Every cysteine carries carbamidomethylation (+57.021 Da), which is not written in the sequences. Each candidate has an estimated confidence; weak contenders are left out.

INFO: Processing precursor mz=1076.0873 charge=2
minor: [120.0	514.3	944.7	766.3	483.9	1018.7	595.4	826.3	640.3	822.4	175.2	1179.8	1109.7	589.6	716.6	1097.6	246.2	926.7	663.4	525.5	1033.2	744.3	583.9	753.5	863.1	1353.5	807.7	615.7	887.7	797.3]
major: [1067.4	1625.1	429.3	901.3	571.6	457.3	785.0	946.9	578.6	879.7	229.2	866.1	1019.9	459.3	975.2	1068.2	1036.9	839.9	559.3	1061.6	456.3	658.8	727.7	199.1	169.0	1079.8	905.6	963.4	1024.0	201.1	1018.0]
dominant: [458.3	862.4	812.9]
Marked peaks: y1 175.2, a2 201.1, b2 229.2, b4 429.3, y4 458.3, y4 M+1 459.3, y5 571.6, y12++ 663.4, y15++ 812.9, y16++ 862.4, y8 or y17++ 926.7, y19++ 1018.7, precursor-H2O++ 1067.4, y10-H2O 1079.8, y10 1097.6
Top candidate: DIAEVPDSVKNGLEIIPVSR
Chance of being right: 99%
Error: +0.8 ppm
Matched intensity: 32%
Cleavages seen: 9 of 19
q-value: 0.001
Order not fixed by the main ion series: A3-E4, P6-S8, V9-K10, N11-I15, P17-S19

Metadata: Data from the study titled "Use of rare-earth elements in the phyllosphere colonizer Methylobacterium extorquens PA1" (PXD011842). Source species: Methylorubrum extorquens PA1. The sample: strain: PA1; material: bacterial cells. Digestion enzyme: trypsin. Which instrument and fragmentation? Orbitrap Fusion and HCD. Fragment tolerance: 0.5 m/z.